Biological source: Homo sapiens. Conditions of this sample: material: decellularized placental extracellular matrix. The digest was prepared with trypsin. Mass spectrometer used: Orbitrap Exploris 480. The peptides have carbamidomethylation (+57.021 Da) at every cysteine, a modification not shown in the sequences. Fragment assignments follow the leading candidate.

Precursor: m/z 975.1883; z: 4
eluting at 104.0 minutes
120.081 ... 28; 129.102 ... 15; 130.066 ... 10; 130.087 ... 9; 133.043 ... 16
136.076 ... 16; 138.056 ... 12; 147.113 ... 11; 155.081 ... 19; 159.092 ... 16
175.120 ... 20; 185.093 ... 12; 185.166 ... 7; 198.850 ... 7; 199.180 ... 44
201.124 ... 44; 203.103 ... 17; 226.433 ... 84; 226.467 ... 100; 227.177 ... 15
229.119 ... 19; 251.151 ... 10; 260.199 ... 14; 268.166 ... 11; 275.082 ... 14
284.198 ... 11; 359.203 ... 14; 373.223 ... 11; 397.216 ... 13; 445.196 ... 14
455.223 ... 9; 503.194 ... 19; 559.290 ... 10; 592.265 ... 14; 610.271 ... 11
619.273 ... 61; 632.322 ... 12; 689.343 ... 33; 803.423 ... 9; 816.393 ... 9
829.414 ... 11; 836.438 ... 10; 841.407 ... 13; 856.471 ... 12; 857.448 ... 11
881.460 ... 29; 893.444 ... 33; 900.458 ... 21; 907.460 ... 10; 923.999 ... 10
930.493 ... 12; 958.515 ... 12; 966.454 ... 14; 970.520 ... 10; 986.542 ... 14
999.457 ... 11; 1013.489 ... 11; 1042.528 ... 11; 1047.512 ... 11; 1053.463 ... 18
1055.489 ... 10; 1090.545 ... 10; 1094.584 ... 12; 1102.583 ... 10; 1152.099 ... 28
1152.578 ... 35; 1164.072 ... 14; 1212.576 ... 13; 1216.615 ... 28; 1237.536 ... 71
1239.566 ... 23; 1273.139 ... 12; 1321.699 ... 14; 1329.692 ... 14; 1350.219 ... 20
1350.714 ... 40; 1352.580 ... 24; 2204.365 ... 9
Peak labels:
203.10: y_2
359.20: y_3
632.32: y_5
689.34: y_6
893.44: y_8
1053.46: y_9
1237.54: y_11
619.27: y_11(2+)
1352.58: y_12
229.12: b_2
445.20: b_4
592.27: b_5
1047.51: b_9
829.41: b_14(2+)
185.09: y_2-H2O
610.27: y_11-H2O(2+)
816.39: b_7-H2O
201.12: a_2
503.19: internal DICN
120.08: imm. F
133.04: imm. C(cam)
159.09: imm. W
Leading candidate: DLTDFLENVLTCHVCLDICNIDPSCGFGSWRPS - 0.90
PTMs: only the fixed ones
Theoretical neutral mass: 3896.7267 Da
Error: -0.7 ppm
Explained intensity: 34%
Bonds covered: 13 of 32
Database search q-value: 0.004
Species: Homo sapiens
Precursor neutral mass: 3896.724 Da
Cleavage: one end was not made by the enzyme
Order not shown by the fragments: D1-L2, T3-D4, L6-V9, L10-V14, C15-I21, P23-S24, G26-F27, S29-W30, P32-S33